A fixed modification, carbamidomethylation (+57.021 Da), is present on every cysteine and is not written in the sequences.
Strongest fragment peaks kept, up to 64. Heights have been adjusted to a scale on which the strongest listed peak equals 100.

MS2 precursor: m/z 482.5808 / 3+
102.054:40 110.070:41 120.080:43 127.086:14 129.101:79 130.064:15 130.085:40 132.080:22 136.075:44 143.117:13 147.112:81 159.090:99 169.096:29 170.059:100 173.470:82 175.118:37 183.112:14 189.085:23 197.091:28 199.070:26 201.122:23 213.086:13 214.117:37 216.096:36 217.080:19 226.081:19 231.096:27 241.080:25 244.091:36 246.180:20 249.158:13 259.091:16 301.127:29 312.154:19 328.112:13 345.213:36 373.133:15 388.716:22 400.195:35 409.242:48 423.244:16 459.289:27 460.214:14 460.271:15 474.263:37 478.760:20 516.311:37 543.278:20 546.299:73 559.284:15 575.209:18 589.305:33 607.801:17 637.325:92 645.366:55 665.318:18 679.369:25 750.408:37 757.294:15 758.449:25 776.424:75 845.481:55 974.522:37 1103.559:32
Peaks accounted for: imm(E) (102.054), imm(H) (110.070), y1-H2O+ (129.101), y1-NH3+ (130.085), imm(Y) (136.075), y1+ (147.112), b2-NH3+ (197.091), b2+ (214.117), y2+ (246.180), int(NEE) (373.133), int(VHY) (400.195), y3+ (409.242), y7++ (423.244), y8-H2O++ (478.760), y9-H2O++ (543.278), y4+ (546.299), y10-H2O++ (607.801), y5+ (645.366), y11-NH3++ (665.318), y6+ (758.449), y7+ (845.481), y8+ (974.522), y9+ (1103.559)
Best candidate: VNEEESLVHYVK, near certain, 99%
Molecular formula: C64H100N16O22; Theoretical neutral mass: 1444.7198 Da; Bonds covered: 10 of 11; Organism: Labeo rohita; Precursor neutral mass: 1444.721 Da; Residues whose order the peaks leave open: V1-N2

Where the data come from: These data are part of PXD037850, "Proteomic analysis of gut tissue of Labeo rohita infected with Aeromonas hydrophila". The origin of the sample is Labeo rohita. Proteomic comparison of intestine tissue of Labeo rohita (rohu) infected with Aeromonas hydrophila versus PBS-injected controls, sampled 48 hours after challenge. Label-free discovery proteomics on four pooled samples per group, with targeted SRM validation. Experimental condition: material: intestine tissue; treatment: vehicle (PBS injection); time: 48 hours post infection. Digestion protease: trypsin. Note that the data were acquired on Orbitrap Fusion with HCD fragmentation.